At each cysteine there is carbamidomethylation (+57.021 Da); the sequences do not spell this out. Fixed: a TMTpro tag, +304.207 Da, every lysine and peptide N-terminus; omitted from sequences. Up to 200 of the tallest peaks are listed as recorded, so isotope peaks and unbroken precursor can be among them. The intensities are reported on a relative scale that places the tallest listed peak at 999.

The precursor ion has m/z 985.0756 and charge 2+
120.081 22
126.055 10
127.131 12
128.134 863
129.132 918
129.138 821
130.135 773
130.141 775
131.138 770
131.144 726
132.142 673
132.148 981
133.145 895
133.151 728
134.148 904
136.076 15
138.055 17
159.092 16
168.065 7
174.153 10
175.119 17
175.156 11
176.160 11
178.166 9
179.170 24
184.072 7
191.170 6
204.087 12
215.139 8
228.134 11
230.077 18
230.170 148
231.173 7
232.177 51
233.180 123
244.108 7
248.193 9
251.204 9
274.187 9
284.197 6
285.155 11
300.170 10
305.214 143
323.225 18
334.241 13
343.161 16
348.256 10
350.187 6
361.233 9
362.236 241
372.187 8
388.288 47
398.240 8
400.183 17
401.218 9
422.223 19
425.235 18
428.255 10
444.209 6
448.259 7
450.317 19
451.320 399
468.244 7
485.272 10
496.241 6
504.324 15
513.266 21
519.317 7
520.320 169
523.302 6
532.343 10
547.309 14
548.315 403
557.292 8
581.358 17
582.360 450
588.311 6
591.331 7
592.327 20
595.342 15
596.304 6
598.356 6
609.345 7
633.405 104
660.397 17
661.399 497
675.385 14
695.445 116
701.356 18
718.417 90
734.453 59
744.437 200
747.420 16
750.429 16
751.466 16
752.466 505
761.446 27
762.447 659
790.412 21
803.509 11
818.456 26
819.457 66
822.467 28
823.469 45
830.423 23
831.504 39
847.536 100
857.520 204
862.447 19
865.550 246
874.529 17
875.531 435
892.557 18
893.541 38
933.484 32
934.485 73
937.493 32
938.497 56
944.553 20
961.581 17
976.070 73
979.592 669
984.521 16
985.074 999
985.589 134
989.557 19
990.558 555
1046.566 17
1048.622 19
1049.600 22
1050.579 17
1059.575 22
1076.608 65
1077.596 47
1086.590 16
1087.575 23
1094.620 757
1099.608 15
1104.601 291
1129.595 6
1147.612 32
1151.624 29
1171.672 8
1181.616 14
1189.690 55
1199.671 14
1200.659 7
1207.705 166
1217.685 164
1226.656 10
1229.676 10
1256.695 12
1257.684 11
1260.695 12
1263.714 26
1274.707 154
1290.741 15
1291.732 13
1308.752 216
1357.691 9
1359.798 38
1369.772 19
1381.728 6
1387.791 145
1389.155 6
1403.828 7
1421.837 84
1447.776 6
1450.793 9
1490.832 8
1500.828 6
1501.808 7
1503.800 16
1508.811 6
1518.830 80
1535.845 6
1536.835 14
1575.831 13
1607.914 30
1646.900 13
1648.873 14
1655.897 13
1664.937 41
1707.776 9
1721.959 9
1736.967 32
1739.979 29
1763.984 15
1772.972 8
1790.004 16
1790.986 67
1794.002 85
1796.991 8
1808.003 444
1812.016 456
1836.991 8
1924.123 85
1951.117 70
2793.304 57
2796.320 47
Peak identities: y1 +K (451.320), y2 +M (582.360), y3 +I (695.445), y4 +G (752.466), y5 +I (865.550), y6 +N (979.592), y7 +N(deam) (1094.620), y8 +I (1207.705), y9 +T (1308.752), y10 +L (1421.837), y11 +W (1607.914), b1 +G (362.236), b2 +W (548.315), b3 +L (661.399), b4 +T (762.447), b5 +I (875.531), b6 +N(deam) (990.558), b7 +N (1104.601), b8 +I (1217.685), b9 +G (1274.707), b10 +I (1387.791), b11 +M (1518.830), y4-H2O (734.453), y7-NH3 (1077.596), y9-H2O (1290.741), y10-H2O (1403.828), b4-H2O (744.437), b5-H2O (857.520), b7-H2O (1086.590), b7-NH3 (1087.575), b8-H2O (1199.671), b8-NH3 (1200.659), b9-H2O (1256.695), b10-H2O (1369.772), b11-H2O (1500.828), b11-NH3 (1501.808), a1 (334.241), a2 (520.320), a3 (633.405), a5 (847.536), a7 (1076.608), a8 (1189.690), a10 (1359.798), a11 (1490.832), parent-H2O^2 (976.070), parent^2 (985.074), internal-LT (215.139), internal-NI (228.134), internal-N(deam)N (230.077), internal-IGI (284.197), internal-NIG (285.155), internal-WL (300.170), internal-IN(deam)N (343.161), internal-NIGI (398.240), internal-N(deam)NIG (400.183), internal-WLT (401.218), internal-TIN(deam)N (444.209), immonium W (159.092), whole tag (305.214), reporter ion (127.131), reporter ion (128.134), reporter ion (129.132), reporter ion (129.138), reporter ion (130.135), reporter ion (130.141), reporter ion (131.138), reporter ion (131.144), reporter ion (132.142), reporter ion (132.148), reporter ion (133.145), reporter ion (133.151), reporter ion (134.148)
Potential peptides:
1. GWLTIN(deam)NIGIMK: 99%
Elemental formula: C78[13C]14H151N17[15N]4O23S
Matched intensity: 84%
Cleavages seen: 11 of 11
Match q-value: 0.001

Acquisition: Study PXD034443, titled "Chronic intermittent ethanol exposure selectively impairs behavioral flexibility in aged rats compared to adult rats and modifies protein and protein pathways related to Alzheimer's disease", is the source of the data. Sample from Rattus norvegicus. Sample conditions: material: hippocampus; time: aged (70 weeks old at start); tmt mix: ethanol gavage and water gavage rats; fraction: 5. The protein sample was treated with trypsin for digestion. The instrument used was Q Exactive HF.